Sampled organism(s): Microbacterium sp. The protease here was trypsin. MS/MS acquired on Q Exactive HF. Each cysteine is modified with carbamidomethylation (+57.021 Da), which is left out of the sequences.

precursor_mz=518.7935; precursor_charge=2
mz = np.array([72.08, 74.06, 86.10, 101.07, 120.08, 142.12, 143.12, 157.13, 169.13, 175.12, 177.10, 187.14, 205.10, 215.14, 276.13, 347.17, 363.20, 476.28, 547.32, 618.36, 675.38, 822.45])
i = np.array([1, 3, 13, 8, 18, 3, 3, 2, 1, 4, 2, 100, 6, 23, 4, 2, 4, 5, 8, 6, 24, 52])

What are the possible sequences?
TIFGAALSTR
Confidence: almost certain, 99%

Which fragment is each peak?
  175.12 y1
  363.20 y3
  476.28 y4
  547.32 y5
  618.36 y6
  675.38 y7
  822.45 y8
  215.14 b2
  74.06 a1
  187.14 a2
  177.10 internal FG-CO
  205.10 internal FG
  276.13 internal FGA
  347.17 internal FGAA
  86.10 L/I immonium
  120.08 F immonium

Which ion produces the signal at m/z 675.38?
mz=675.38; ion=y7; description=the last 7 residues (GAALSTR), charge 1+

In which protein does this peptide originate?
Acyl-CoA dehydrogenase family protein (PWF71_08530, A0AAJ5VE78, Microbacterium maritypicum), residues 270 to 279 (other genes whose proteins hold it: 1).

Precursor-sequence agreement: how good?
Theory gives m/z 518.7929; the error is then +1.1 ppm.